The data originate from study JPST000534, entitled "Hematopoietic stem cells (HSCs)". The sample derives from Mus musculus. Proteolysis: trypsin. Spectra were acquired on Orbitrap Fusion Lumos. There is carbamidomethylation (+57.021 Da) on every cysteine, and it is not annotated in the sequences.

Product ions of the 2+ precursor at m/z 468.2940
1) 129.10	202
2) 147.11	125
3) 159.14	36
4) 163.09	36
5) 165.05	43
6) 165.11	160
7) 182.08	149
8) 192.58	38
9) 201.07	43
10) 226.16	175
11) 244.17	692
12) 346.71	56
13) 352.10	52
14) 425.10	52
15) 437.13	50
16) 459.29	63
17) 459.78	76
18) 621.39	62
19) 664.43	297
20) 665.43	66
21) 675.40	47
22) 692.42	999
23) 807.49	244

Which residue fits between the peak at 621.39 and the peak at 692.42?
For a gap of 71.03, the match is alanine (A), with residue mass 71.04.

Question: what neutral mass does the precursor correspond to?
It comes to 934.573 Da, via (m/z − 1.00728) × 2.

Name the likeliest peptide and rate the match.
KPRPAAAPK
Confidence: 0.99

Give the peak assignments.
m/z 129.10: y1-H2O
m/z 147.11: y1
m/z 226.16: b2
m/z 244.17: y2
m/z 346.71: b7++
m/z 459.29: precursor-H2O++
m/z 459.78: precursor-NH3++
m/z 621.39: b6
m/z 664.43: a7
m/z 675.40: b7-NH3
m/z 692.42: b7
m/z 807.49: y8

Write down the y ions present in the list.
y1, y2 and y8.